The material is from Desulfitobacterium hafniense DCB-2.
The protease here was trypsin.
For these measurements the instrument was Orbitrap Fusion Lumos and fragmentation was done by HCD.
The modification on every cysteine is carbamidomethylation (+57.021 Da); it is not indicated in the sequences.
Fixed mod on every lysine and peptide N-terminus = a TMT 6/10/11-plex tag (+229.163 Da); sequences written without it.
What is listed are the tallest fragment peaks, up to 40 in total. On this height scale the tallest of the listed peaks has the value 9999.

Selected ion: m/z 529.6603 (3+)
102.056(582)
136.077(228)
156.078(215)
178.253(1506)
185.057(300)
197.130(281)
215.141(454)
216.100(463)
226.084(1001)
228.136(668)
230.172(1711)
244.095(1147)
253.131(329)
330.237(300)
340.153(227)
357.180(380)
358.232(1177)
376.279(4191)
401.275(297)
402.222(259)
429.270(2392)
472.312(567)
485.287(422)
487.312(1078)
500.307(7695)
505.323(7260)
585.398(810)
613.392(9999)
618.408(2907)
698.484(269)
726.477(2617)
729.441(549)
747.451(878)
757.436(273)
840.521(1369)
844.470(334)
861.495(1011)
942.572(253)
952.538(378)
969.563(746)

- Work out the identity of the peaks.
  376.279 = y1 +K | 505.323 = y2 +E | 618.408 = y3 +L | 747.451 = y4 +E | 861.495 = y5 +N | 358.232 = b1 +Q | 429.270 = b2 +A | 500.307 = b3 +A | 613.392 = b4 +L | 726.477 = b5 +I | 840.521 = b6 +N | 969.563 = b7 +E | 487.312 = y2-H2O | 729.441 = y4-H2O | 844.470 = y5-NH3 | 952.538 = b7-NH3 | 330.237 = a1 | 401.275 = a2 | 472.312 = a3 | 585.398 = a4 | 698.484 = a5 | 216.100 = int NE-CO | 226.084 = int NE-H2O | 228.136 = int IN | 244.095 = int NE | 357.180 = int INE | 102.056 = E immonium | 230.172 = tag ion

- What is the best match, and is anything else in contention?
  QAALINELEK, probability 99%

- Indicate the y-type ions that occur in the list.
  y1, y2, y3, y4 and y5.

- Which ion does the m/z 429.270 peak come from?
  m/z 429.270 corresponds to b2, i.e. the first 2 residues (QA), charge 1+.

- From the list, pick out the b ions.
  b1, b2, b3, b4, b5, b6 and b7.

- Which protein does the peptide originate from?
  Membrane spanning protein (Dhaf_2921, B8FYM1), residues 5 to 14.